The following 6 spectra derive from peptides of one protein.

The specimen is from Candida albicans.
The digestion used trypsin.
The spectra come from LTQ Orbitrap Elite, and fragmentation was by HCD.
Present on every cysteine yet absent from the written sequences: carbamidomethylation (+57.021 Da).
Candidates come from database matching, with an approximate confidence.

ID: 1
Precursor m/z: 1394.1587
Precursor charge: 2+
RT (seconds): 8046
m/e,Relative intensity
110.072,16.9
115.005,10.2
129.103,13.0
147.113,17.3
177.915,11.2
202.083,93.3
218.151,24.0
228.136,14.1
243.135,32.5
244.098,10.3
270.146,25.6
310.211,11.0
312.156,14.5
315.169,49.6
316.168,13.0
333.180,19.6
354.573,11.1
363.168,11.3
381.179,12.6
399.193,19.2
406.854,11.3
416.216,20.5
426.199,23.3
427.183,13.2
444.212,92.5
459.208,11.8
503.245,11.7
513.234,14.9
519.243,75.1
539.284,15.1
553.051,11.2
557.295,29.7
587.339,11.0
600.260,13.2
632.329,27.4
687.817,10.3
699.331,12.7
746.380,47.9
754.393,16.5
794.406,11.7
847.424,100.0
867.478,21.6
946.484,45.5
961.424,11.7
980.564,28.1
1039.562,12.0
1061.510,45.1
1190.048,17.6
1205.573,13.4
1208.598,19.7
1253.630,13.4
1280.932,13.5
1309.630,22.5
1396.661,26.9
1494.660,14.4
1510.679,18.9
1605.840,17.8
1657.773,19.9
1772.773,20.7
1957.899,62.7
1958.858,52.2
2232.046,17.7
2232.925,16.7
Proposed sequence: SNLEISSVGQDFNSTFDVTNLGEDAK (0.99)
Explained peaks: 147.113: y1+ +K, 218.151: y2+ +A, 333.180: y3+ +D, 519.243: y5+ +GE, 632.329: y6+ +L, 746.380: y7+ +N, 847.424: y8+ +T, 946.484: y9+ +V, 1061.510: y10+ +D, 1208.598: y11+ +F, 1309.630: y12+ +T, 1396.661: y13+ +S, 1510.679: y14+ +N, 1657.773: y15+ +F, 1772.773: y16+ +D, 1957.899: y18+ +GQ, 202.083: b2+ +SN, 315.169: b3+ +L, 444.212: b4+ +E, 557.295: b5+ +I, 129.103: y1-H2O+, 426.199: b4-H2O+, 427.183: b4-NH3+, 539.284: b5-H2O+, 416.216: a4+, 228.136: internal NL, 243.135: internal LE

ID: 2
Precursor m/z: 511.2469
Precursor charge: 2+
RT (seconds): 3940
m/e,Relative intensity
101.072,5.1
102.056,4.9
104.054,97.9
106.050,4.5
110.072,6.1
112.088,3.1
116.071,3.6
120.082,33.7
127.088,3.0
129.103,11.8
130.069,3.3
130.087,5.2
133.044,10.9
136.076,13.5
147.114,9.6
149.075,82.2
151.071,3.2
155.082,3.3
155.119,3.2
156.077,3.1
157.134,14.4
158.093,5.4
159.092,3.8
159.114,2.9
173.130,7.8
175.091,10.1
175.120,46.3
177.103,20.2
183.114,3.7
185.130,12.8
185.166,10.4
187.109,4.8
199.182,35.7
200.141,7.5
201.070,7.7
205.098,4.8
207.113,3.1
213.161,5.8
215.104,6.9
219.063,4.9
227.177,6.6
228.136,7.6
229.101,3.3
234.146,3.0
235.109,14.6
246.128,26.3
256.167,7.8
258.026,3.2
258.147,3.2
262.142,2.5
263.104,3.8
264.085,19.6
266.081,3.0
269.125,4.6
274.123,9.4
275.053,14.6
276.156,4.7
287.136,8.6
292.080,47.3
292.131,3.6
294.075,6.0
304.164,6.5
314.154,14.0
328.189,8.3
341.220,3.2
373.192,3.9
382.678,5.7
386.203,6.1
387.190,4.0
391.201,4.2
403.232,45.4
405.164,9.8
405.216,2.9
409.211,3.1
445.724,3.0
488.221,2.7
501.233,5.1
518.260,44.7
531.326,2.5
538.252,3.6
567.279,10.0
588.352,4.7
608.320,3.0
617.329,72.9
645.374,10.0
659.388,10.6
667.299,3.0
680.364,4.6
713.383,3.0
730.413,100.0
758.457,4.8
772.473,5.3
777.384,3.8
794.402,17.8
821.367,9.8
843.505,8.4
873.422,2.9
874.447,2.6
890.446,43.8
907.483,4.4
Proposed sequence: MCLVDVER (0.99)
Explained peaks: 175.120: y1+ +R, 304.164: y2+ +E, 403.232: y3+ +V, 518.260: y4+ +D, 617.329: y5+ +V, 730.413: y6+ +L, 890.446: y7+ +C, 445.724: y7++, 292.080: b2+ +MC, 405.164: b3+ +L, 158.093: y1-NH3+, 287.136: y2-NH3+, 386.203: y3-NH3+, 501.233: y4-NH3+, 713.383: y6-NH3+, 873.422: y7-NH3+, 264.085: a2+, 185.166: internal LV-CO, 187.109: internal VD-CO, 213.161: internal LV, 215.104: internal VD, 246.128: internal CL-CO, 274.123: internal CL, 328.189: internal LVD, 373.192: internal CLV, 488.221: internal CLVD, 102.056: immonium E, 104.054: immonium M, 112.088: immonium R-NH3, 133.044: immonium C(cam)

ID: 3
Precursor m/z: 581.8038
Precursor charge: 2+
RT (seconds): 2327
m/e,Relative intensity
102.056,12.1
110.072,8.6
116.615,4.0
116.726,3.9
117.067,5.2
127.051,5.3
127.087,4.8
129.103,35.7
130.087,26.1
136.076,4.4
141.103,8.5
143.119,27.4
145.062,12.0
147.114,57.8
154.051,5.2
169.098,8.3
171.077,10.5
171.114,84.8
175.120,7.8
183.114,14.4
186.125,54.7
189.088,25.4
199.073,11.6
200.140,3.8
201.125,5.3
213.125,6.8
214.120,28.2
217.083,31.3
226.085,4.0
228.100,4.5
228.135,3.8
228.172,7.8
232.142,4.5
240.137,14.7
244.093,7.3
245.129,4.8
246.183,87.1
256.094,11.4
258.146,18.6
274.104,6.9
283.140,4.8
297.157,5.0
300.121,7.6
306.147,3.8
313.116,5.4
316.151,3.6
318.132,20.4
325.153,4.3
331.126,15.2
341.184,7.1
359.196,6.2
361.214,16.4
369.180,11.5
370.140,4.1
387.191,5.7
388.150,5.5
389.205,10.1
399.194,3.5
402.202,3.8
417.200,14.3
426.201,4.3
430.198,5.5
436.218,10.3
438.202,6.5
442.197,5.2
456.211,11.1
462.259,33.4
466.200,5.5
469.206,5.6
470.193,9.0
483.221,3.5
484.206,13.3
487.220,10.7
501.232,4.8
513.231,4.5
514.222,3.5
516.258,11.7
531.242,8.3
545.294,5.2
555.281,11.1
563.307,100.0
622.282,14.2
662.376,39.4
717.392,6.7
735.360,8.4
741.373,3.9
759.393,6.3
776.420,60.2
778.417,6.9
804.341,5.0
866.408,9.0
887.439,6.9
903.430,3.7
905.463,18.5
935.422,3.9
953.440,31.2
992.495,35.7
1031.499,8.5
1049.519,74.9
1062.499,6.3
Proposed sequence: LGSENVTTDVK (0.99)
Explained peaks: 147.114: y1+ +K, 246.183: y2+ +V, 361.214: y3+ +D, 462.259: y4+ +T, 563.307: y5+ +T, 662.376: y6+ +V, 776.420: y7+ +N, 905.463: y8+ +E, 992.495: y9+ +S, 1049.519: y10+ +G, 171.114: b2+ +LG, 258.146: b3+ +S, 387.191: b4+ +E, 501.232: b5+ +N, 129.103: y1-H2O+, 130.087: y1-NH3+, 228.172: y2-H2O+, 545.294: y5-H2O+, 759.393: y7-NH3+, 1031.499: y10-H2O+, 516.258: y10-H2O++, 240.137: b3-H2O+, 369.180: b4-H2O+, 483.221: b5-H2O+, 484.206: b5-NH3+, 143.119: a2+, 359.196: a4+, 117.067: internal GS-CO, 127.051: internal GS-H2O, 145.062: internal GS, 183.114: internal VT-H2O, 186.125: internal NV-CO, 189.088: internal SE-CO, 199.073: internal SE-H2O, 201.125: internal VT, 214.120: internal NV, 217.083: internal SE, 226.085: internal EN-H2O, 244.093: internal EN, 256.094: internal GSE-H2O, 274.104: internal GSE, 300.121: internal TTD-H2O, 313.116: internal SEN-H2O, 316.151: internal TDV, 318.132: internal TTD, 331.126: internal SEN, 388.150: internal GSEN, 417.200: internal VTTD, 430.198: internal SENV, 102.056: immonium E

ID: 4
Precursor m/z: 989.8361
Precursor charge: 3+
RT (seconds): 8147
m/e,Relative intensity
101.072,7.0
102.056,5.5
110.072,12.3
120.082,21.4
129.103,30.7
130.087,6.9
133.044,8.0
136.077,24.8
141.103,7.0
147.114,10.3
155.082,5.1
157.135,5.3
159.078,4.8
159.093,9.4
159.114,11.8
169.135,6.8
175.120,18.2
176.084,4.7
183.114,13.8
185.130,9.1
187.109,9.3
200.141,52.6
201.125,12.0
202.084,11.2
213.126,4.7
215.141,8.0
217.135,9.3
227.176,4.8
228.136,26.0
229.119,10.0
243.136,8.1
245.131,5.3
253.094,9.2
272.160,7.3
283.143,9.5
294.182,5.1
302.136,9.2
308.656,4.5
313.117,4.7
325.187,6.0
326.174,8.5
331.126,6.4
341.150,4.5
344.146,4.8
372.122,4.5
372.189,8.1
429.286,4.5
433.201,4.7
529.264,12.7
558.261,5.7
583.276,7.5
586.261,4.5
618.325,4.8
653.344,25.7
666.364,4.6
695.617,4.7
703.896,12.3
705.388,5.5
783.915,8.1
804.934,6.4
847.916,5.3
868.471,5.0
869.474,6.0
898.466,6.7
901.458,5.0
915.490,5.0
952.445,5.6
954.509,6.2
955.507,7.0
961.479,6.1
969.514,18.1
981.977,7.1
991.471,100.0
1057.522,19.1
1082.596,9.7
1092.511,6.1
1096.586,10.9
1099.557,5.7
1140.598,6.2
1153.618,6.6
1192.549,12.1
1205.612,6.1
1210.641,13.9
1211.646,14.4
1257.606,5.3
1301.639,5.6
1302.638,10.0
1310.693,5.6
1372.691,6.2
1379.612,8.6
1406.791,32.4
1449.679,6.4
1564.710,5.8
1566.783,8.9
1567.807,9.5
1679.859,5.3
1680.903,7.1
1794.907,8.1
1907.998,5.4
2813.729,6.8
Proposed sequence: NINSEMSGNIIDLCPVGALTSKPYAFR (0.99)
Explained peaks: 175.120: y1+ +R, 653.344: y5+, 868.471: y7+ +SK, 969.514: y8+ +T, 1082.596: y9+ +L, 1153.618: y10+ +A, 1210.641: y11+ +G, 1406.791: y13+ +PV, 703.896: y13++, 1566.783: y14+ +C, 783.915: y14++, 1794.907: y16+ +DL, 1907.998: y17+ +I, 954.509: y17++, 1096.586: y20++ +GNI, 1205.612: y22++ +MS, 228.136: b2+ +NI, 558.261: b5+ +NSE, 200.141: a2+, 313.117: internal NSE-H2O, 325.187: internal PVGA, 331.126: internal NSE, 372.189: internal SGNI, 102.056: immonium E, 120.082: immonium F, 133.044: immonium C(cam), 136.077: immonium Y, 1211.646: y11+ M+1

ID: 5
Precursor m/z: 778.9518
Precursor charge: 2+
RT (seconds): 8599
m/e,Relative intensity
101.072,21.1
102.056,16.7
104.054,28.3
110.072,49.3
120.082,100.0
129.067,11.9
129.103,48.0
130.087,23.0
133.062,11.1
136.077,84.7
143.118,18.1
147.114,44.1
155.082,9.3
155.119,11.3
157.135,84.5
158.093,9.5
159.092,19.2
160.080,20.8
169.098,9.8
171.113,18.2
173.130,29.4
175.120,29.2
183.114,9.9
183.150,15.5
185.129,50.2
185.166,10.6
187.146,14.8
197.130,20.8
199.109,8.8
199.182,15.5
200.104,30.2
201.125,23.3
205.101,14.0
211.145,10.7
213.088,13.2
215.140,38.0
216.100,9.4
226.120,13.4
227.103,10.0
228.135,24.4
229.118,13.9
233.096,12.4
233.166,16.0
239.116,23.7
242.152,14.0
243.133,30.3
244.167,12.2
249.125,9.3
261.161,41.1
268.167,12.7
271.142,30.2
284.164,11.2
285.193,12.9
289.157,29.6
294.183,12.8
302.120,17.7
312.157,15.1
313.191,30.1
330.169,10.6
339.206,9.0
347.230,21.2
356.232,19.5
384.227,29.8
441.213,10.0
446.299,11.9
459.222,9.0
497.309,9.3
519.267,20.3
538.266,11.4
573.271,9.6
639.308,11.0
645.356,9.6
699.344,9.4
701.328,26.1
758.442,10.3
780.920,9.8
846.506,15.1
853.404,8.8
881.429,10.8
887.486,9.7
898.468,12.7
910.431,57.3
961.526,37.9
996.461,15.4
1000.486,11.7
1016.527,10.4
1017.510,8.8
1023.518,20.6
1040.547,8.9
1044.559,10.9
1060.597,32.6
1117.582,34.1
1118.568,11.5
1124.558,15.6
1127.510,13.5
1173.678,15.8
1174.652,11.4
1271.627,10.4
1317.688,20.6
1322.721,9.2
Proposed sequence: AIAGALVDAESLVSLK (0.99)
Explained peaks: 147.114: y1+ +K, 347.230: y3+ +SL, 446.299: y4+ +V, 846.506: y8+, 961.526: y9+ +D, 1060.597: y10+ +V, 1173.678: y11+ +L, 185.129: b2+ +AI, 313.191: b4+ +AG, 384.227: b5+ +A, 497.309: b6+ +L, 129.103: y1-H2O+, 130.087: y1-NH3+, 758.442: y7-NH3+, 157.135: a2+, 285.193: a4+, 356.232: a5+, 200.104: internal AGA, 242.152: internal IAG, 312.157: internal ESL-H2O, 330.169: internal ESL, 102.056: immonium E

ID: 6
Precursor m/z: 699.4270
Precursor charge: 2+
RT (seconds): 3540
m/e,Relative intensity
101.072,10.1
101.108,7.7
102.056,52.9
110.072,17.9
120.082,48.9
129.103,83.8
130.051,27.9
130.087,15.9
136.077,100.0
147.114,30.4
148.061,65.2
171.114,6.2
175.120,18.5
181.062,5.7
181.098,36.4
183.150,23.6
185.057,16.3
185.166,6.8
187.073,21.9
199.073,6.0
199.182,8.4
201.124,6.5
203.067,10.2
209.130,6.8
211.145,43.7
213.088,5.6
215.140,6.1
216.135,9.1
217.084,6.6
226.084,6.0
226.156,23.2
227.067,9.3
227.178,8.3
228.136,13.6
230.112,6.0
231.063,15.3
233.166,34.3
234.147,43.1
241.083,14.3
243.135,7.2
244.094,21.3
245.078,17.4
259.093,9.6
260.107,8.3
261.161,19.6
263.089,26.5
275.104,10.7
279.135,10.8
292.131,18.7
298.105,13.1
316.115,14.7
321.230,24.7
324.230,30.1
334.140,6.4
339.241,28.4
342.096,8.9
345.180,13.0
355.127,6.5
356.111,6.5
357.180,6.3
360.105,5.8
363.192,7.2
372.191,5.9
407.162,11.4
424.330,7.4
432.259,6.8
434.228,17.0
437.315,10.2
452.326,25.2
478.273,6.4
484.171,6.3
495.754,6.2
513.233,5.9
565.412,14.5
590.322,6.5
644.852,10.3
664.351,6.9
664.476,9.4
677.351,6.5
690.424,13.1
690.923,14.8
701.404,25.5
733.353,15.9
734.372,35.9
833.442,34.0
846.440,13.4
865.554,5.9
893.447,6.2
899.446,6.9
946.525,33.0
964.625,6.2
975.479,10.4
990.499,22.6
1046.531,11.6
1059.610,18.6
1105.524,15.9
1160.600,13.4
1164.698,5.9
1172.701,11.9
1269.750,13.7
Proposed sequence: KPLIIVGSGVAESK (0.99)
Explained peaks: 147.114: y1+ +K, 234.147: y2+ +S, 363.192: y3+ +E, 434.228: y4+ +A, 590.322: y6+ +GV, 677.351: y7+ +S, 734.372: y8+ +G, 833.442: y9+ +V, 946.525: y10+ +I, 1059.610: y11+ +I, 1172.701: y12+ +L, 1269.750: y13+ +P, 226.156: b2+ +KP, 339.241: b3+ +L, 452.326: b4+ +I, 565.412: b5+ +I, 664.476: b6+ +V, 865.554: b9+ +GSG, 964.625: b10+ +V, 1164.698: b12+ +AE, 129.103: y1-H2O+, 130.087: y1-NH3+, 216.135: y2-H2O+, 345.180: y3-H2O+, 209.130: b2-NH3+, 321.230: b3-H2O+, 101.108: a1+, 424.330: a4+, 690.424: precursor-H2O++, 228.136: internal GVA, 324.230: internal PLI, 357.180: internal GVAE, 437.315: internal PLII, 102.056: immonium E, 690.923: precursor-H2O++ M+1
Likely interfering peptide: YQDPTQADSIMK/2 at m/z 698.83, with 292.131: b2+, 407.162: b3+, 478.273: y4+, 893.447: y8+, 990.499: y9+, 1105.524: y10+

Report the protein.
NADH-ubiquinone oxidoreductase 78 kDa subunit, mitochondrial (CAALFM_CR10140WA, A0A1D8PU51).

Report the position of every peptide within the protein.
MCLVDVER (71-78), NINSEMSGNIIDLCPVGALTSKPYAFR (209-235), AIAGALVDAESLVSLK (337-352), LGSENVTTDVK (358-368), SNLEISSVGQDFNSTFDVTNLGEDAK (422-447), KPLIIVGSGVAESK (466-479).

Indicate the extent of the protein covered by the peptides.
Coverage 14% (102/720 residues).